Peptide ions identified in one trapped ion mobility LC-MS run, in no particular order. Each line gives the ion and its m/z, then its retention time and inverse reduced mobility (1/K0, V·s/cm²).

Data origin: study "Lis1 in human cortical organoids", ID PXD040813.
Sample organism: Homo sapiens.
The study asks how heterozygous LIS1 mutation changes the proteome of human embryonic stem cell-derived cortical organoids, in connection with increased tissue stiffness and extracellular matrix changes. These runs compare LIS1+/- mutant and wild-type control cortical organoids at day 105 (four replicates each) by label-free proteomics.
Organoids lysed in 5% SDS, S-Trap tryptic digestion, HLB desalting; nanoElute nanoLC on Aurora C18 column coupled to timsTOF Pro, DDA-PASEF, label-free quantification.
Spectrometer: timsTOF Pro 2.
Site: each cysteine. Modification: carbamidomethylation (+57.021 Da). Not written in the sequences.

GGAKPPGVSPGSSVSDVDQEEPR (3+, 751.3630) RT 30.4 min; 1/K0 = 0.873
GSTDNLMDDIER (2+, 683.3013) RT 45.1 min; 1/K0 = 0.919
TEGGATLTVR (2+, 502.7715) RT 15.9 min; 1/K0 = 0.801
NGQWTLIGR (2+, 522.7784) RT 41.8 min; 1/K0 = 0.816
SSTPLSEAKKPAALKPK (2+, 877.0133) RT 16.3 min; 1/K0 = 1.066
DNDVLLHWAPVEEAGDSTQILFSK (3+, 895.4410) RT 84.2 min; 1/K0 = 0.951
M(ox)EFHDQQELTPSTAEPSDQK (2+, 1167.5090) RT 28.2 min; 1/K0 = 1.189
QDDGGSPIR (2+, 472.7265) RT 7.6 min; 1/K0 = 0.792
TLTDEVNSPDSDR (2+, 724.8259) RT 23.8 min; 1/K0 = 0.925
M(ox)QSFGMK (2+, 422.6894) RT 11.8 min; 1/K0 = 0.741
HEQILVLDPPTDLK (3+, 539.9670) RT 55.1 min; 1/K0 = 0.844
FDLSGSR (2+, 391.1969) RT 19.6 min; 1/K0 = 0.724
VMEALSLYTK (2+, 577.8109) RT 48.0 min; 1/K0 = 0.877
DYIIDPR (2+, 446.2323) RT 36.2 min; 1/K0 = 0.790
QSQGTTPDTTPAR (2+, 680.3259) RT 8.3 min; 1/K0 = 0.906
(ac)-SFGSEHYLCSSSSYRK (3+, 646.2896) RT 34.1 min; 1/K0 = 0.846
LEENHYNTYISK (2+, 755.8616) RT 21.8 min; 1/K0 = 1.002
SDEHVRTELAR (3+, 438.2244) RT 8.5 min; 1/K0 = 0.726
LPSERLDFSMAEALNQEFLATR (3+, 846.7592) RT 84.3 min; 1/K0 = 0.896
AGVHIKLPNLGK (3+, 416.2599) RT 39.8 min; 1/K0 = 0.735
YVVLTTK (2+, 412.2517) RT 20.6 min; 1/K0 = 0.739
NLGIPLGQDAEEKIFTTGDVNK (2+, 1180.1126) RT 65.0 min; 1/K0 = 1.242
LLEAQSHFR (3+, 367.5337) RT 19.2 min; 1/K0 = 0.706
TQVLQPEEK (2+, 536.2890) RT 13.6 min; 1/K0 = 0.828
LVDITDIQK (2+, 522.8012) RT 41.3 min; 1/K0 = 0.811
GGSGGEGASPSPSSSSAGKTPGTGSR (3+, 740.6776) RT 8.9 min; 1/K0 = 0.911
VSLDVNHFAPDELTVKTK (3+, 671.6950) RT 52.0 min; 1/K0 = 0.906
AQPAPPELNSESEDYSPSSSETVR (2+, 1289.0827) RT 42.2 min; 1/K0 = 1.228
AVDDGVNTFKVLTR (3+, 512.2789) RT 45.8 min; 1/K0 = 0.776
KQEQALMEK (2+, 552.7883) RT 4.4 min; 1/K0 = 0.856
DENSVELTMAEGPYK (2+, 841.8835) RT 50.4 min; 1/K0 = 1.009
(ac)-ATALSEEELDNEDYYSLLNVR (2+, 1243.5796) RT 87.2 min; 1/K0 = 1.294
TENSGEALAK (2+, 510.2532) RT 5.6 min; 1/K0 = 0.794
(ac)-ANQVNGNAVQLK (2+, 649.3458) RT 36.2 min; 1/K0 = 0.946
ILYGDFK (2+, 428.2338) RT 35.2 min; 1/K0 = 0.751
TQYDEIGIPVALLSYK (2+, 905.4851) RT 78.9 min; 1/K0 = 1.067
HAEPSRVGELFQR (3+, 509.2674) RT 31.2 min; 1/K0 = 0.782